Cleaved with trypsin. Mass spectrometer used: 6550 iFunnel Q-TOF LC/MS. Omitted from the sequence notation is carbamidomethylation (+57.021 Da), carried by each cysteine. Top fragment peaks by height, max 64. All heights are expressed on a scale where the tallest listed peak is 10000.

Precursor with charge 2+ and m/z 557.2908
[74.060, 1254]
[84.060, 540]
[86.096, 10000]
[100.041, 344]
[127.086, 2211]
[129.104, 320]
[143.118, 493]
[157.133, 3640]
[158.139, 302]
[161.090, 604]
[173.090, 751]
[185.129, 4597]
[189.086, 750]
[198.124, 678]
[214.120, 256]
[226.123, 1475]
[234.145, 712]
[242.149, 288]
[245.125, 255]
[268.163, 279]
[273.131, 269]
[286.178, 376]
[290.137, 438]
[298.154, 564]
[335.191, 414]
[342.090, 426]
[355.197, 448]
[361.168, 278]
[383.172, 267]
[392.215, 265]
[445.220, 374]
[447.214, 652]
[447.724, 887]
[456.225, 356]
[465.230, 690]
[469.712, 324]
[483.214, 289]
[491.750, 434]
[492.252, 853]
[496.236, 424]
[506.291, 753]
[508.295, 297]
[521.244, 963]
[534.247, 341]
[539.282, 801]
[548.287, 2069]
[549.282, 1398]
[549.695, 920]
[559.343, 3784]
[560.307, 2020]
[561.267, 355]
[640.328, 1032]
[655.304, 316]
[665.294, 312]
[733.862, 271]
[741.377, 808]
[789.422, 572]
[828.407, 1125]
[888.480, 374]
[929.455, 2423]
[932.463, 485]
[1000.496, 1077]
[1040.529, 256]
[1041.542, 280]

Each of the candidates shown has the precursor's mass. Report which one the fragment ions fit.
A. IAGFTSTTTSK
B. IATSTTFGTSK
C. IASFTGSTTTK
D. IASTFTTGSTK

IATSTTFGTSK, candidate B.

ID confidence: 0.99
Annotated peaks: 234.145: y2, 335.191: y3, 392.215: y4, 539.282: y5, 640.328: y6, 741.377: y7, 828.407: y8, 929.455: y9, 465.230: y9^2, 1000.496: y10, 185.129: b2, 286.178: b3, 456.225: y9-H2O^2, 491.750: y10-H2O^2, 268.163: b3-H2O, 355.197: b4-H2O, 157.133: a2, 548.287: precursor-H2O^2, 161.090: int TS-CO, 173.090: int AT, 189.086: int TS, 290.137: int TST, 361.168: int ATST, 74.060: Imm-T, 86.096: Imm-L/I